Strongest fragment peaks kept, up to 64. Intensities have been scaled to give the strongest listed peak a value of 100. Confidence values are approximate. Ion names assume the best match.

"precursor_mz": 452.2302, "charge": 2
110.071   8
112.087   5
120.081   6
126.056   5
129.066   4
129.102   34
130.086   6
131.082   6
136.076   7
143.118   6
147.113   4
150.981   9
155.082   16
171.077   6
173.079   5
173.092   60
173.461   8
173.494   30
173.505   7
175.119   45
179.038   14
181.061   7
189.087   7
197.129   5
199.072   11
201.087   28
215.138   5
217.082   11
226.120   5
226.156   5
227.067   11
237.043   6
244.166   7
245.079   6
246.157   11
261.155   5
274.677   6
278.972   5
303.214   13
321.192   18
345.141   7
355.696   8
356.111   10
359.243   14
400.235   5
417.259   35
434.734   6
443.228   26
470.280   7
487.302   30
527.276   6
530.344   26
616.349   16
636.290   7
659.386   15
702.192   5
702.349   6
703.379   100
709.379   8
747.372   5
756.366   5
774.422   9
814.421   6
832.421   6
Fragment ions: y1 (175.119) | y2 (246.157) | y3 (359.243) | y4 (487.302) | y5 (616.349) | y6 (703.379) | y7 (832.421) | b2 (201.087) | y4-NH3 (470.280) | y7-H2O (814.421) | a2 (173.092) | prec-H2O^2 (443.228) | int. ES-CO (189.087) | int. ES-H2O (199.072) | int. ES (217.082) | int. SEQ (345.141) | immonium R-NH3 (112.087)
Interpretation: AESEQLAR
Estimated confidence: confident, 99%
Modified residues: none
Explained intensity: 47%
Backbone bonds with an ion: 7 of 7
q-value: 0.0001
Source protein: Rho-associated protein kinase 1 (ROCK1, Q13464)
Location: 899-906
Observed mass: 902.446 Da
Stretches of unproven order: none

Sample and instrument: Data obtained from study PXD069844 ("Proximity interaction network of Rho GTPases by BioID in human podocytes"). The sample comes from Homo sapiens. Experimental condition: material: immortalized podocytes, streptavidin pulldown; treatment: BioID bait Cdc42; genotype: wild type. Cleaved with trypsin. Instrument used: Orbitrap Fusion.